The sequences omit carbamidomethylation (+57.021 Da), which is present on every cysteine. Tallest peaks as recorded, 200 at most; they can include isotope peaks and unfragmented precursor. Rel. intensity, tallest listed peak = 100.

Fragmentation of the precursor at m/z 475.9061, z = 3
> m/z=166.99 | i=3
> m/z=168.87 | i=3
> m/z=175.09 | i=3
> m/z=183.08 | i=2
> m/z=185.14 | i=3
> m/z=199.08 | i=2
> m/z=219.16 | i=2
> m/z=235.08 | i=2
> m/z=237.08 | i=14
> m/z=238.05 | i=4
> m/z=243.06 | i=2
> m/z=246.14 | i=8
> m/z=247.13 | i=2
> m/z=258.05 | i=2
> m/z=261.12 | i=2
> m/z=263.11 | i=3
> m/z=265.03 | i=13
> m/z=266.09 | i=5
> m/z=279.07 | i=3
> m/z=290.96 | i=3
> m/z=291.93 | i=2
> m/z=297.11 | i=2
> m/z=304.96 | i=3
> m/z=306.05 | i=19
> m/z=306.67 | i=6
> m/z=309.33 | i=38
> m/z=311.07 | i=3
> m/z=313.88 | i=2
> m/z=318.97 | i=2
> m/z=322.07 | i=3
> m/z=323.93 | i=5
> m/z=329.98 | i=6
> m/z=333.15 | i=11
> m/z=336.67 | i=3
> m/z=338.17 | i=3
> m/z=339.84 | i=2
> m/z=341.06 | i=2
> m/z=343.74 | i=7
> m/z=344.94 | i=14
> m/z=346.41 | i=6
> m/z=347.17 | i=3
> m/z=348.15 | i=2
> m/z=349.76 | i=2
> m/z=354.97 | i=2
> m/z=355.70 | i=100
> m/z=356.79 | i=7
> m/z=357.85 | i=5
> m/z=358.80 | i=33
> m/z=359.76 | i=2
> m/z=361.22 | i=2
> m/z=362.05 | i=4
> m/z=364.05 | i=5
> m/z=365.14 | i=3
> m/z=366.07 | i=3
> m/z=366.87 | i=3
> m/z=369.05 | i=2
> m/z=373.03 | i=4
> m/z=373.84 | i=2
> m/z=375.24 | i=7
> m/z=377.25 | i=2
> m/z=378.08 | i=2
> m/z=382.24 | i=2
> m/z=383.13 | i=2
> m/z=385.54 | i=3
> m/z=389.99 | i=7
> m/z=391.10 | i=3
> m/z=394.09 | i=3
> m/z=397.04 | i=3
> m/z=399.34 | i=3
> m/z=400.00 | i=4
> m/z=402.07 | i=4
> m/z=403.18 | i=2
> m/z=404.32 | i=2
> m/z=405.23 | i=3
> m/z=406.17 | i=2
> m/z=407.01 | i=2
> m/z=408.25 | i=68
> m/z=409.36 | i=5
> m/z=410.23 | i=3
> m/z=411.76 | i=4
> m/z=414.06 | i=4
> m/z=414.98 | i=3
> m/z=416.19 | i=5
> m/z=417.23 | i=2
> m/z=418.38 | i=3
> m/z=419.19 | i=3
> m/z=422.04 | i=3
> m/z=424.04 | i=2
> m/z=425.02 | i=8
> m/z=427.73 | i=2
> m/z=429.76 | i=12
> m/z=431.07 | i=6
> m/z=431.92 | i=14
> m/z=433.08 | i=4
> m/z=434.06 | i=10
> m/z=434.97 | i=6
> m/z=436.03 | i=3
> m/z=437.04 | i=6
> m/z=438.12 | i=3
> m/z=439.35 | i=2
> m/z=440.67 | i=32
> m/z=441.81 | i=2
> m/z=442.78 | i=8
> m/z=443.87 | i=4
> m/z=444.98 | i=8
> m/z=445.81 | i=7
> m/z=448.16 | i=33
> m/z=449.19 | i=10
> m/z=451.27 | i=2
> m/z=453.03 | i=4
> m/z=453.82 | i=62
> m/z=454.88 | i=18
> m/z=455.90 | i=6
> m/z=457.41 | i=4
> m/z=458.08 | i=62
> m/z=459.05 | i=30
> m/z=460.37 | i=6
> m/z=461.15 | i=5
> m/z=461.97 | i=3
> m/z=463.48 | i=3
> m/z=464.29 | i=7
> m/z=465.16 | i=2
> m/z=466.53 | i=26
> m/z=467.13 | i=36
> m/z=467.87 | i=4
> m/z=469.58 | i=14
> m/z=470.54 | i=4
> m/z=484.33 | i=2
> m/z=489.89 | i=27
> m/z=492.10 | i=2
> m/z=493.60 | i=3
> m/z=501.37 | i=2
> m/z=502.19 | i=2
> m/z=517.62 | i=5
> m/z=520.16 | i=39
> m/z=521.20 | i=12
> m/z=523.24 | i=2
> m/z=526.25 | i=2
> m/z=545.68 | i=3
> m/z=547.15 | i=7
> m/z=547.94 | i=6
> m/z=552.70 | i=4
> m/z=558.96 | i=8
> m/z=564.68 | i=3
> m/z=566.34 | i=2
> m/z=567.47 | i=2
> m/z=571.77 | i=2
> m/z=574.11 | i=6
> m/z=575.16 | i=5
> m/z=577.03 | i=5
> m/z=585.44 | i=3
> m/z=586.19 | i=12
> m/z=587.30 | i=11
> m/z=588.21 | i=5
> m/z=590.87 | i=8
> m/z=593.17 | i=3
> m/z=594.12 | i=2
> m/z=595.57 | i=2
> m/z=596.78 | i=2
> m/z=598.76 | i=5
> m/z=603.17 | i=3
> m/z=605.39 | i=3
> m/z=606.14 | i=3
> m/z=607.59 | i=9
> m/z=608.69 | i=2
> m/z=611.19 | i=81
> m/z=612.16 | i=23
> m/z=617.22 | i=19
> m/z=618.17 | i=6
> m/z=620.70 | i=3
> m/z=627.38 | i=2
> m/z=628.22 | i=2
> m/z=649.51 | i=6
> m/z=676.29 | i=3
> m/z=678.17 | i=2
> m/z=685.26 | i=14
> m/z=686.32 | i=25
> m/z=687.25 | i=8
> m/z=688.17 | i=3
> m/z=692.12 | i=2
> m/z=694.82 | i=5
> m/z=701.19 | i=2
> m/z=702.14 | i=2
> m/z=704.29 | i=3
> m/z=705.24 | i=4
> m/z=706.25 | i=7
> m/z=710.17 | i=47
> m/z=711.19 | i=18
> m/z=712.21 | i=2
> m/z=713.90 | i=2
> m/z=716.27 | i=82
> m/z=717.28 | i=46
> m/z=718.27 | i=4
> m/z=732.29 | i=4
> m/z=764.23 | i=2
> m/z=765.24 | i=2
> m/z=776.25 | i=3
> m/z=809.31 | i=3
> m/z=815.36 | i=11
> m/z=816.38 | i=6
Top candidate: KYDIPVVM[+31.9898]DSAR (90%)
PTMs: dioxidation on M8
Elemental formula: C61H100N16O21S
Monoisotopic mass: 1424.6970 Da
Mass error: -0.3 ppm
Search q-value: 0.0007
Protein: Tryptophanase (tnaA, Q8XB34)
Ions assigned:
ion	m/z
y6^2+	355.70
b6	716.27
y5	611.19
b7^2+	408.25
y8^2+	453.82
y6	710.17
b6 13C	717.28
b4	520.16
b5^2+	309.33
y4	448.16
b6^2+	358.80
b8^2+	489.89
y5 13C	612.16
y5^2+	306.05
b5	617.22
y6 13C	711.19
b4 13C	521.20
b7	815.36
y3	333.15
y4 13C	449.19
b7 13C	816.38
b5 13C	618.17
y7	809.31

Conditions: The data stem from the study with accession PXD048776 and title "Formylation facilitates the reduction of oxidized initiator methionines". The analysed material came from Escherichia coli. Sample details: method: C18 nanoLC, Orbitrap Fusion Lumos, positive mode, DDA CID. Digested with trypsin. MS/MS fragmentation: CID. Low-resolution MS/MS; allow 0.5 m/z on fragment masses.